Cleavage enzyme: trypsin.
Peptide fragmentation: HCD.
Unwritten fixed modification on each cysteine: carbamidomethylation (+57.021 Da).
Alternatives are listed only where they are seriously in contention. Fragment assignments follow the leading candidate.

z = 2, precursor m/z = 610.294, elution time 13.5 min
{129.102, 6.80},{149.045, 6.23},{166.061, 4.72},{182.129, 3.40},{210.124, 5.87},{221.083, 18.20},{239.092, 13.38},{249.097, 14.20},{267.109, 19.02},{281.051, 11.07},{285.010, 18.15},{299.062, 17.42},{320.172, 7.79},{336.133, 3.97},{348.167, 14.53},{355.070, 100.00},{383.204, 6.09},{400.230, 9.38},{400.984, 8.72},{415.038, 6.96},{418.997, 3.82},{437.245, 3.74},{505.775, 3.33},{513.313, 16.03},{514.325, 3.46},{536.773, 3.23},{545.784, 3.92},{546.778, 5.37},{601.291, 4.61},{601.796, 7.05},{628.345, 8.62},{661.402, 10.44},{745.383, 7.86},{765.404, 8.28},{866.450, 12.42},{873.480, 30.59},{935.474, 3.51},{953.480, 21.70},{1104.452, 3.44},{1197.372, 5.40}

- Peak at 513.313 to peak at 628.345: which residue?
  They sit 115.032 apart, and that matches aspartate (D) (residue mass 115.027).

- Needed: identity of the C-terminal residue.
  Arginine, symbol R.

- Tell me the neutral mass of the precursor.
  Take the m/z, subtract 1.00728, multiply what remains by 2, and you get 1218.573 Da.

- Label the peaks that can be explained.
  400.230 y4 | 513.313 y5 | 628.345 y6 | 765.404 y7 | 383.204 y7^2+ | 866.450 y8 | 953.480 y9 | 267.109 b2 | 935.474 y9-H2O | 536.773 y10-H2O^2+ | 249.097 b2-H2O | 336.133 b3-H2O | 601.291 p-H2O^2+

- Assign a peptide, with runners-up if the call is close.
  EHSTHDLPAGR
Estimated confidence: 0.99
Close rivals: none in contention

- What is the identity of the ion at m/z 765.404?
  The peak at m/z 765.404 is y7: the last 7 residues (HDLPAGR), charge 1+.

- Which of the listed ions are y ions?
  y4, y5, y6, y7, y8 and y9.